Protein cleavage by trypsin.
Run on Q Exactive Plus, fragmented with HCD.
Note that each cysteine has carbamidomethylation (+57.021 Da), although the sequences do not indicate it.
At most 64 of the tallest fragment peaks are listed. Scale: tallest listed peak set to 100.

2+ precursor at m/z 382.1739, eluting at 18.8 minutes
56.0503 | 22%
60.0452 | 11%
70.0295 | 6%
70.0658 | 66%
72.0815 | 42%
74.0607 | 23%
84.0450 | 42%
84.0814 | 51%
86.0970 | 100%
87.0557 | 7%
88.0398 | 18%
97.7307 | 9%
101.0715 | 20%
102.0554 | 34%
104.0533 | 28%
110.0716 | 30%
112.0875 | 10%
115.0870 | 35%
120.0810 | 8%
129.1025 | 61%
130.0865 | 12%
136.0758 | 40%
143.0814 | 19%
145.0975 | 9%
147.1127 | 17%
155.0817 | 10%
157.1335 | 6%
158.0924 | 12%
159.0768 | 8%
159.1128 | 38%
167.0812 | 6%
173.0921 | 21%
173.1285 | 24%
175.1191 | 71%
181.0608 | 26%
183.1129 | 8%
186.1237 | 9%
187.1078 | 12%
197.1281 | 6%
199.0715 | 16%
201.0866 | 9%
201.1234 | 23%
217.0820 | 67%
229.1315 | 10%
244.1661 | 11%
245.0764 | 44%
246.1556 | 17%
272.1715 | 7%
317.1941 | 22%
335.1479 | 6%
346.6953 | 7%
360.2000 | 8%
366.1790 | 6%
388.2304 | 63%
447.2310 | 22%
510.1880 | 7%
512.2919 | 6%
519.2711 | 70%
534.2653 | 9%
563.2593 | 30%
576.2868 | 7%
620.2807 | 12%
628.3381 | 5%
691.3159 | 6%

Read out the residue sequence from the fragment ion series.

Neutral mass 762.333 Da (precursor m/z 382.1739, 2+).

The y-ion series, read from the C-terminus, with a start of 19.018 (water plus a proton):
y1 175.1191: +156.1013 = R
y2 246.1556: +71.0365 = A
y3 317.1941: +71.0385 = A
y4 388.2304: +71.0363 = A
y5 519.2711: +131.0407 = M
From the last y ion to the intact peptide (MH+): 244.07 = a gap, perhaps D + E, or M(+15.99) + P

The steps fix [244.07 Da]MAAAR, where a mass stands for residues that they leave open.

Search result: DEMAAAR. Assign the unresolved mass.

Gap 244.07 -> DE (244.070)
Calculated mass 762.333 Da; observed 762.333 Da.

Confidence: 0.98
Peak labels: 84.0450 is immonium E-H2O, 88.0398 is a1, 102.0554 is immonium E, 104.0533 is immonium M, 112.0875 is immonium R-NH3, 158.0924 is y1-NH3, 175.1191 is y1, 217.0820 is a2, 229.1315 is y2-NH3, 245.0764 is b2, 246.1556 is y2, 317.1941 is y3, 388.2304 is y4, 519.2711 is y5